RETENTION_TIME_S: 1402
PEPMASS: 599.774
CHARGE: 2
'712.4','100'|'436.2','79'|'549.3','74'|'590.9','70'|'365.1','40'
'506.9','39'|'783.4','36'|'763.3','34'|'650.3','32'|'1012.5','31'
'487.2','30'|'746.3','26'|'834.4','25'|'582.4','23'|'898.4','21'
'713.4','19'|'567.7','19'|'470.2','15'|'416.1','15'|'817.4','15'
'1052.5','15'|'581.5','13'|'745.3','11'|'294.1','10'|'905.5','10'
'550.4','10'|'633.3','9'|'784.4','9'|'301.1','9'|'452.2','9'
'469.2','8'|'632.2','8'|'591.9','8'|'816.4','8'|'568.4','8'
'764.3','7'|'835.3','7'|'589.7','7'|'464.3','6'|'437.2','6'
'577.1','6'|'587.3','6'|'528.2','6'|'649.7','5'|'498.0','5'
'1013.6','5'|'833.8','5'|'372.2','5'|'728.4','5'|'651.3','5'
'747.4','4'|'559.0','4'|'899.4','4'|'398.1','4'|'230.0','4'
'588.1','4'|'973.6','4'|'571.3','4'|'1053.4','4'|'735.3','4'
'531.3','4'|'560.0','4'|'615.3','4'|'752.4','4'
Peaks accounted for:
294.1 y_2
365.1 y_3
436.2 y_4
549.3 y_5
712.4 y_6
783.4 y_7
898.4 y_8
1012.5 y_9
506.9 y_9^2
571.3 y_10^2
301.1 b_3
416.1 b_4
487.2 b_5
650.3 b_6
763.3 b_7
834.4 b_8
905.5 b_9
1052.5 b_10
531.3 y_5-18
398.1 b_4-18
469.2 b_5-18
470.2 b_5-17
632.2 b_6-18
633.3 b_6-17
745.3 b_7-18
746.3 b_7-17
816.4 b_8-18
817.4 b_8-17
735.3 a_7
590.9 parent-18^2
437.2 y_4 13C
550.4 y_5 13C
651.3 b_6 13C
713.4 y_6 13C
747.4 b_7-17 13C
764.3 b_7 13C
784.4 y_7 13C
835.3 b_8 13C
899.4 y_8 13C
1013.6 y_9 13C
1053.4 b_10 13C
Possible peptides:
- GENDAYLAAM[Oxidation]K | 99%
Modifications: oxidation on M10
Formula: C50H79N13O19S
Calculated mass: 1197.5336 Da
Explained intensity: 84%
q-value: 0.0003

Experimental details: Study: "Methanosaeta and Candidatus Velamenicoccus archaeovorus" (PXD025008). enzyme=trypsin. Instrument: LTQ Orbitrap Velos; fragmentation: CID. Fragment tolerance: 0.5 m/z.